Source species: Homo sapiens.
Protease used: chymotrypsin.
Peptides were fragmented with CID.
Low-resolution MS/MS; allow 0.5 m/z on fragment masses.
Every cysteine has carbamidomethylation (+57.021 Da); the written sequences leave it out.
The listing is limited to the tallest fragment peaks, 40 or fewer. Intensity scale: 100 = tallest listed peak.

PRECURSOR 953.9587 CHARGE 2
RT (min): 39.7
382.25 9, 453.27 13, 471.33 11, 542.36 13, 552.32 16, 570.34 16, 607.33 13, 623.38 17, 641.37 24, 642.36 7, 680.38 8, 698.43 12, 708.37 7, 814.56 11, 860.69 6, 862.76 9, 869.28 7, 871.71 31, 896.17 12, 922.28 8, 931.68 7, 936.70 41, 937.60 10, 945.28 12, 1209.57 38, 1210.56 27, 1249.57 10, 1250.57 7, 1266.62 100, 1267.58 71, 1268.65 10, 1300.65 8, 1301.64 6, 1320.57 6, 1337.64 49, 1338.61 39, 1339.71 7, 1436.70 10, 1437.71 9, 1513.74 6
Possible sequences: {"VASAAAVAGPEM[Oxidation]QTGRNNF": "99%"}
Formula: C79H127N25O28S
Theoretical neutral mass: 1905.9003 Da
Error: +1.3 ppm
Explained intensity: 85%
Bond coverage: 10 of 18
From protein: EGF-containing fibulin-like extracellular matrix protein 1 (EFEMP1, Q12805)
Organism: Homo sapiens
Neutral mass: 1905.903 Da
Order not fixed by the main ion series: V1-A2, S3-A6, P10-Q13, G15-R16
Peak labels:
m/z 382.25: b5-H2O
m/z 453.27: b6-H2O
m/z 471.33: b6
m/z 542.36: a7
m/z 552.32: b7-H2O
m/z 570.34: b7
m/z 607.33: y5
m/z 623.38: b8-H2O
m/z 641.37: b8
m/z 642.36: b8 13C
m/z 680.38: b9-H2O
m/z 698.43: b9
m/z 708.37: y6
m/z 814.56: b17++
m/z 869.28: y17++
m/z 871.71: b18++
m/z 945.28: precursor-H2O++
m/z 1209.57: y10
m/z 1210.56: y10 13C
m/z 1249.57: y11-NH3
m/z 1250.57: y11-NH3 13C
m/z 1266.62: y11
m/z 1267.58: y11 13C
m/z 1300.65: b14
m/z 1301.64: b14 13C
m/z 1320.57: y12-NH3
m/z 1337.64: y12
m/z 1338.61: y12 13C
m/z 1436.70: y13
m/z 1437.71: y13 13C
m/z 1513.74: b16